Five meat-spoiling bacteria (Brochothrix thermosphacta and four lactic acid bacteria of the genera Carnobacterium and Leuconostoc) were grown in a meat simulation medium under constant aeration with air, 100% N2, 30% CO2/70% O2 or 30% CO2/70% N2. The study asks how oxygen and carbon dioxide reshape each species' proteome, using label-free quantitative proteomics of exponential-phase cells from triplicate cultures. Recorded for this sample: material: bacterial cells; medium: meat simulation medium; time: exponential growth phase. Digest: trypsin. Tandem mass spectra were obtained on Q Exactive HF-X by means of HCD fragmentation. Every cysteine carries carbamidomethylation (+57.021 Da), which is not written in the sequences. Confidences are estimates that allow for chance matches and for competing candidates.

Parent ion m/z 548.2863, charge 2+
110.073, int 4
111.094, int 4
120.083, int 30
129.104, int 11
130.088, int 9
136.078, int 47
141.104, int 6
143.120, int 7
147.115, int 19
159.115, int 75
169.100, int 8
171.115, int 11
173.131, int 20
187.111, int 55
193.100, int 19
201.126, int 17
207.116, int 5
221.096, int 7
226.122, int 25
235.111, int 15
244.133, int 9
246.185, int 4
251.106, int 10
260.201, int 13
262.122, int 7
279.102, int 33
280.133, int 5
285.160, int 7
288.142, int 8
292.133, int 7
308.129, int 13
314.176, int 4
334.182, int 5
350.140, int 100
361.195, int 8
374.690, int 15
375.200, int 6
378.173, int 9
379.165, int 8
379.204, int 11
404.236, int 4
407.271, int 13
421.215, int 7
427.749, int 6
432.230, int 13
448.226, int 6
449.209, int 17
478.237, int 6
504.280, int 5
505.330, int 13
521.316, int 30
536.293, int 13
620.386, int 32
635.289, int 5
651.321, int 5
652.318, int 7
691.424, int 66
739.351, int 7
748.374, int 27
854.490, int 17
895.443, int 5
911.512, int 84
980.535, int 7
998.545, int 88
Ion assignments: 536.293 y4; 651.321 y5; 748.374 y6; 374.690 y6 2+; 895.443 y7; 448.226 y7 2+; 201.126 b2; 173.131 a2; 120.083 F immonium; 136.078 Y immonium
Match: SLFPDTPYR (0.98)
Calculated monoisotopic mass: 1094.5397 Da
Precursor error: +16.8 ppm
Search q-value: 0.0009